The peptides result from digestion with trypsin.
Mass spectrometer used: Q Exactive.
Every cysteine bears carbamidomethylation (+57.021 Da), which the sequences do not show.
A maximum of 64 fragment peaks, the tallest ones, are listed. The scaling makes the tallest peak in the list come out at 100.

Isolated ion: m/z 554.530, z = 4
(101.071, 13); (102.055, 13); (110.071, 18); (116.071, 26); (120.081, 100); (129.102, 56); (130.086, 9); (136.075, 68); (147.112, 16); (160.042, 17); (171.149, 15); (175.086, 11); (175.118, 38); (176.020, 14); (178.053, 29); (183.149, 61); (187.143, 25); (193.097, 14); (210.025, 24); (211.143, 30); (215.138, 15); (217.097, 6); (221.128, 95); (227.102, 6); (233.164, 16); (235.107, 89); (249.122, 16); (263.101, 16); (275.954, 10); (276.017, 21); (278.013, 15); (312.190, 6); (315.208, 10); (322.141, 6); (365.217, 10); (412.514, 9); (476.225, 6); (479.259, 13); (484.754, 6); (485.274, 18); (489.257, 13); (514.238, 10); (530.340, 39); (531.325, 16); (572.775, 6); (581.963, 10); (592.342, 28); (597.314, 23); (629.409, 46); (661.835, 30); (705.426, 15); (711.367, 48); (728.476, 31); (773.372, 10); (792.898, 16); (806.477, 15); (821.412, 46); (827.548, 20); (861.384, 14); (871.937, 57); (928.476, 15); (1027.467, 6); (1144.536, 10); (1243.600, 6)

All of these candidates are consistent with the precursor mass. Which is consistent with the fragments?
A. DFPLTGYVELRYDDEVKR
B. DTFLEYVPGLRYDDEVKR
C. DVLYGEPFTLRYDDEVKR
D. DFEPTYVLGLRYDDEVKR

A fits best. Looking at matched b and y ions, we get 10 for A, 3 for B, 3 for C and 4 for D.

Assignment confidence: almost certain
Ion assignments:
* 102.055 = imm. E
* 120.081 = imm. F
* 136.075 = imm. Y
* 175.118 = y_1
* 235.107 = a_2
* 263.101 = b_2
* 312.190 = internal PLT
* 322.141 = internal TGY
* 531.325 = y_4
* 597.314 = y_9(2+)
* 661.835 = y_10(2+)
* 711.367 = y_11(2+)
* 792.898 = y_12(2+)
* 821.412 = y_13(2+)
* 871.937 = y_14(2+)
* 928.476 = y_15(2+)